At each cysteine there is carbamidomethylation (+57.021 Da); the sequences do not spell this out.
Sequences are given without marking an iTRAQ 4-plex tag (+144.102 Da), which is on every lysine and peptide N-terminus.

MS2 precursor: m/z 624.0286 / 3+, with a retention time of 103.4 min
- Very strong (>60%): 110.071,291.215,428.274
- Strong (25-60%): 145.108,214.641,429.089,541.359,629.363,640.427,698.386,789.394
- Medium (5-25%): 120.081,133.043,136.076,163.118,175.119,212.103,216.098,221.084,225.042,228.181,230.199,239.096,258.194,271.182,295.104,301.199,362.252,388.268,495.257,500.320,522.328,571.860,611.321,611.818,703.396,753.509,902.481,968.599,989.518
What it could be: {"LIEECISQIVLHK": 0.99}
Monoisotopic mass: 1869.0637 Da
Precursor error: +0.1 ppm
Residues whose order the peaks leave open: I2-E3
Interpreted peaks: 291.215 (y1) | 428.274 (y2) | 110.071 (immonium H) | 789.394 (b5) | 541.359 (y3) | 640.427 (y4) | 145.108 (intact tag) | 214.641 (y2²⁺) | 629.363 (b4) | 258.194 (b1) | 500.320 (b3) | 216.098 (SQ internal) | 753.509 (y5) | 902.481 (b6) | 230.199 (a1) | 271.182 (y3²⁺) | 989.518 (b7) | 133.043 (immonium C(cam)) | 968.599 (y7)

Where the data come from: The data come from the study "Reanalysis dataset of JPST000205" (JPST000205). In terms of species, the sample is from Homo sapiens. The protease here was trypsin. Run on LTQ Orbitrap Velos.